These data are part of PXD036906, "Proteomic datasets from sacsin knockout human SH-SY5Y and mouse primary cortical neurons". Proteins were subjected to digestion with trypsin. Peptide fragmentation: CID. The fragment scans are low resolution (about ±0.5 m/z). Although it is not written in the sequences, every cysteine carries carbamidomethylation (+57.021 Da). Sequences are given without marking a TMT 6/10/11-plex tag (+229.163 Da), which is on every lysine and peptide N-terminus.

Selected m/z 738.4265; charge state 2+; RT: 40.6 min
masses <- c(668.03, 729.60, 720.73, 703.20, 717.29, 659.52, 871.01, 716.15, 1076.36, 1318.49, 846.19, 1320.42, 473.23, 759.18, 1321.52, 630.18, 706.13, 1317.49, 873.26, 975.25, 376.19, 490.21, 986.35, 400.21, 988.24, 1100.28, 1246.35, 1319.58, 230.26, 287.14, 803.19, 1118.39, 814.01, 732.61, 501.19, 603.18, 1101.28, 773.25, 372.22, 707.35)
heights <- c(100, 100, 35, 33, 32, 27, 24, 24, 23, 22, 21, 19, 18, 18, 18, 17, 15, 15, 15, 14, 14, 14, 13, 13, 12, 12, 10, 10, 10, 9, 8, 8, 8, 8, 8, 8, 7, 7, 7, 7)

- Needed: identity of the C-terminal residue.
  Lysine, written K.

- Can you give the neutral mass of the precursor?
  Applying (m/z − 1.00728) × 2 yields 1474.838 Da.

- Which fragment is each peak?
  precursor-H2O++ 729.60 | y4 717.29 | y7 1076.36 | y5 846.19 | a3 473.23 | b5 759.18 | b4 630.18 | b6 873.26 | y6 975.25 | y1 376.19 | y2 490.21 | b7 986.35 | b2 400.21 | b8 1100.28 | b1 287.14 | b3 501.19 | y3 603.18 | b8 13C 1101.28 | a2 372.22

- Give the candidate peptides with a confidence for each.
  GITEENLNK (prob. 0.99)

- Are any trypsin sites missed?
  No missed sites.

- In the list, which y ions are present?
  y1, y2, y3, y4, y5, y6 and y7.

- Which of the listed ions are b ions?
  b1, b2, b3, b4, b5, b6, b7 and b8.